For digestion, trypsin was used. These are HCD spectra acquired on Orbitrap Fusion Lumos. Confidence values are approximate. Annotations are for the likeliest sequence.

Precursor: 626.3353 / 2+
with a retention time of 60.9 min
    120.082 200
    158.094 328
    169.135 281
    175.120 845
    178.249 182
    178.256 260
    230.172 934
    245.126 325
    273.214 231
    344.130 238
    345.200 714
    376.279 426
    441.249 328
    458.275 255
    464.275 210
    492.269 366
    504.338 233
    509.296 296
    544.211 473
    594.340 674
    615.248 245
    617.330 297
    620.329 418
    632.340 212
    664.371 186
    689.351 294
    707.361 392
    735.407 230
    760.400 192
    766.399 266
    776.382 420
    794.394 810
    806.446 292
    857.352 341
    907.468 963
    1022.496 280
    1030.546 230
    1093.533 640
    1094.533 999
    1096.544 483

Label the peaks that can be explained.
175.120	y1
458.275	y4
632.340	y6
760.400	y7
907.468	y8
345.200	b1
492.269	b2
620.329	b3
707.361	b4
794.394	b5
158.094	y1-NH3
245.126	y2-NH3
441.249	y4-NH3
689.351	b4-H2O
776.382	b5-H2O
464.275	a2
766.399	a5
617.330	p-H2O++
120.082	immonium F
230.172	intact tag

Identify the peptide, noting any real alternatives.
(+229.16)-DFQSSPVSR 0.99

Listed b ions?
b1, b2, b3, b4 and b5.

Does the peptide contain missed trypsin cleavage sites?
It has none.